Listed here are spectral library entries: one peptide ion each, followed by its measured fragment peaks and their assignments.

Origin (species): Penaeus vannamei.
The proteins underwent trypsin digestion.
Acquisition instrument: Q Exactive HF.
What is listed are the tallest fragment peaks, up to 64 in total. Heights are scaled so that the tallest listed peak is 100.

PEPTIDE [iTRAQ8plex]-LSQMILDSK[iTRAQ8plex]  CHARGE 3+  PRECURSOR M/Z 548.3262
101.071 = 6 <imm. Q>
104.053 = 58 <imm. M>
110.071 = 8
136.076 = 14
139.087 = 7
141.093 = 15
143.101 = 21
143.110 = 7
145.099 = 30
145.110 = 8
147.110 = 17
149.116 = 7
153.108 = 12
158.081 = 6
159.093 = 11
160.087 = 8
163.111 = 11
174.131 = 10
199.180 = 6
201.182 = 55
203.183 = 15
205.190 = 6
209.651 = 9
217.138 = 7
219.192 = 70
221.194 = 26
223.201 = 11
227.102 = 6
229.118 = 9 <int(LD)>
253.078 = 7
282.169 = 7
297.679 = 7
305.209 = 43 <intact tag>
308.191 = 16
339.198 = 6
382.715 = 6
390.299 = 6 <a1>
418.293 = 48 <b1>
434.260 = 11
436.250 = 16
451.314 = 78 <y1>
487.312 = 12 <b2-H2O>
505.329 = 10 <b2>
516.270 = 7
519.357 = 7
530.358 = 11
538.348 = 53 <y2>
539.359 = 9
553.334 = 7
567.289 = 9
615.374 = 19 <b3-H2O>
622.347 = 12
632.387 = 7
633.385 = 100 <b3>
635.371 = 10 <y3-H2O>
653.375 = 55 <y3>
736.430 = 13 <a4>
753.391 = 7
764.425 = 83 <b4>
766.455 = 45 <y4>
868.419 = 13
877.511 = 22 <b5>
879.537 = 8 <y5>
982.456 = 14
Estimated probability: 99%